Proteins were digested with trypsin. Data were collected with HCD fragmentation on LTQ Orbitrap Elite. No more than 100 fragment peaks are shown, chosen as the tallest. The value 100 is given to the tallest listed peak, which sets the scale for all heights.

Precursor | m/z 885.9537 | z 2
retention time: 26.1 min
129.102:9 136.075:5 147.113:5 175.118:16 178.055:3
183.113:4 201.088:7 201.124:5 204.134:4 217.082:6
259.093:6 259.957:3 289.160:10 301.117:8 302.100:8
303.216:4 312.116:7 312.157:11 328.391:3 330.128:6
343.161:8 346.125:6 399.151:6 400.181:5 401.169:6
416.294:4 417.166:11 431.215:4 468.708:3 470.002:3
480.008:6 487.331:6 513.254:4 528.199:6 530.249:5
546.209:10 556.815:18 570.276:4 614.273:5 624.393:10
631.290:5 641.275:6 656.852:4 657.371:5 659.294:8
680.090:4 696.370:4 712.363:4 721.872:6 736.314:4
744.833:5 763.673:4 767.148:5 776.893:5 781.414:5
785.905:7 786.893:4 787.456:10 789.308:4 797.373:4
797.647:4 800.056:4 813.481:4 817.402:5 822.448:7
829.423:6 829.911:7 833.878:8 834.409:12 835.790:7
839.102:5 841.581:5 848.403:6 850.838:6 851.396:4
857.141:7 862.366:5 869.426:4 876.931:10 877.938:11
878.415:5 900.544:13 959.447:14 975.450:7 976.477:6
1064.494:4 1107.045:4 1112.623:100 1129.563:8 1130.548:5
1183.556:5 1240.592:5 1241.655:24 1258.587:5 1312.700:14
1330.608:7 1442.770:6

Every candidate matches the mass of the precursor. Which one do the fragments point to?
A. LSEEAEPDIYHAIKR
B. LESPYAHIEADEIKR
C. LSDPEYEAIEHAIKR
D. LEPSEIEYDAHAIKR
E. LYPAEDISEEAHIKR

The answer is LSEEAEPDIYHAIKR, option A.

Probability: 99%
Fragment matches: {"175.118": "y1+", "303.216": "y2+", "416.294": "y3+", "487.331": "y4+", "624.393": "y5+", "787.456": "y6+", "900.544": "y7+", "1112.623": "y9+", "556.815": "y9++", "1241.655": "y10+", "1312.700": "y11+", "656.852": "y11++", "785.905": "y13++", "829.423": "y14++", "201.124": "b2+", "530.249": "b5+", "659.294": "b6+", "712.363": "y12-H2O++", "776.893": "y13-H2O++", "183.113": "b2-H2O+", "312.157": "b3-H2O+", "641.275": "b6-H2O+", "631.290": "a6+", "330.128": "EEA internal", "346.125": "SEE internal", "417.166": "SEEA internal", "136.075": "imm Y"}